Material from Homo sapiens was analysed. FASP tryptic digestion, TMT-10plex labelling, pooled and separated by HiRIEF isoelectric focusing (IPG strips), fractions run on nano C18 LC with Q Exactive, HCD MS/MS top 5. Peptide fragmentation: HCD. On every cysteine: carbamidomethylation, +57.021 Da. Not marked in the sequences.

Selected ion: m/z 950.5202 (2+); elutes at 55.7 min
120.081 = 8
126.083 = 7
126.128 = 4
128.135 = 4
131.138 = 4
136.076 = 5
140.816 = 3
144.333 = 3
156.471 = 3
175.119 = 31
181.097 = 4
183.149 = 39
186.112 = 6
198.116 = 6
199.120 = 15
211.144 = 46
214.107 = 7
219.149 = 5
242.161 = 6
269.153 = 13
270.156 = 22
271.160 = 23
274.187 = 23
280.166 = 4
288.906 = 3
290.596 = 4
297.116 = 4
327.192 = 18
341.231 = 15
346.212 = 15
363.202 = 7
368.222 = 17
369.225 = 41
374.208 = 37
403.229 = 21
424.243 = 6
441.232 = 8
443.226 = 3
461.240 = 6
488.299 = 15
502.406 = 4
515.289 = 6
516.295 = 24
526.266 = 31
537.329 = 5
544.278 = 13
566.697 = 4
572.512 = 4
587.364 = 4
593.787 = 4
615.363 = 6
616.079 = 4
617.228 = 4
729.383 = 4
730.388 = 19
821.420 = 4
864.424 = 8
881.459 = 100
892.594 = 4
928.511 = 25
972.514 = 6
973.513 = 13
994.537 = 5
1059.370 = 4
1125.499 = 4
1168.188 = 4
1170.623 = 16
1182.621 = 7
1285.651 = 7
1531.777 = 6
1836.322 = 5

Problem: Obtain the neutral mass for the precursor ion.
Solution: By the relation M = (m/z − 1.00728) × 2, M is 1899.026 Da.

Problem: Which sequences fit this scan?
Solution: (+42.01)-RAVFVDLEPTVIDEVR - 0.90

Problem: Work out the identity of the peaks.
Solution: 120.081: imm. F, 175.119: y1, 199.120: b1, 242.161: a2, 270.156: b2, 274.187: y2, 341.231: a3, 346.212: internal VFV, 369.225: b3, 403.229: y3, 441.232: internal LEPT, 461.240: internal VFVD, 488.299: a4, 516.295: b4, 587.364: a5, 615.363: b5, 730.388: b6, 928.511: y8, 972.514: b8, 1170.623: b10, 1285.651: y11

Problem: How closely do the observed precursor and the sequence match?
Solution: The mass error is +8.2 ppm, as the calculated m/z is 950.5124.

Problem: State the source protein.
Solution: Tubulin alpha-1A chain (TUBA1A, Q71U36), residues 64 to 79 (other genes whose proteins hold it: 2).

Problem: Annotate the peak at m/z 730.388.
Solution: The ion b6 gives the peak at m/z 730.388; it corresponds to the first 6 residues (RAVFVD), charge 1+.

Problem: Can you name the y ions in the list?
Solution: y1, y2, y3, y8 and y11.